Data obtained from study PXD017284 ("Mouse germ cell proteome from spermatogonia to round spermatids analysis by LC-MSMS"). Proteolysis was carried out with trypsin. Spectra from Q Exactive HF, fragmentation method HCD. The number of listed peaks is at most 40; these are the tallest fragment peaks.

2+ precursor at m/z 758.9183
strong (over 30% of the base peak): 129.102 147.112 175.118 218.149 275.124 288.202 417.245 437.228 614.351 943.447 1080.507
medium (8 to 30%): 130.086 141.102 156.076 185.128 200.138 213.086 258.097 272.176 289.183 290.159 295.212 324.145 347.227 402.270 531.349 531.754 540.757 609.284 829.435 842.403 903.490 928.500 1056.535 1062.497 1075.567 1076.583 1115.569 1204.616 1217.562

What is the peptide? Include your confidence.
1. KALEFVTNPDIAAK, very high, 99%

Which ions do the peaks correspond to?
129.102 is y1-H2O | 130.086 is y1-NH3 | 147.112 is y1 | 200.138 is b2 | 218.149 is y2 | 289.183 is y3 | 295.212 is b3-H2O | 402.270 is y4 | 614.351 is y6 | 829.435 is y8 | 903.490 is b8 | 928.500 is y9 | 1075.567 is y10 | 1115.569 is b10 | 1204.616 is y11

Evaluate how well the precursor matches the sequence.
Theory gives m/z 758.9221; the error is then -5.0 ppm.

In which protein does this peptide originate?
Small subunit processome component 20 homolog (Utp20, Q5XG71), residues 2734 to 2747.

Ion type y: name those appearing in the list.
y1, y2, y3, y4, y6, y8, y9, y10 and y11.

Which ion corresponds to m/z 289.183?
mz=289.183; ion=y3; description=the last 3 residues (AAK), charge 1+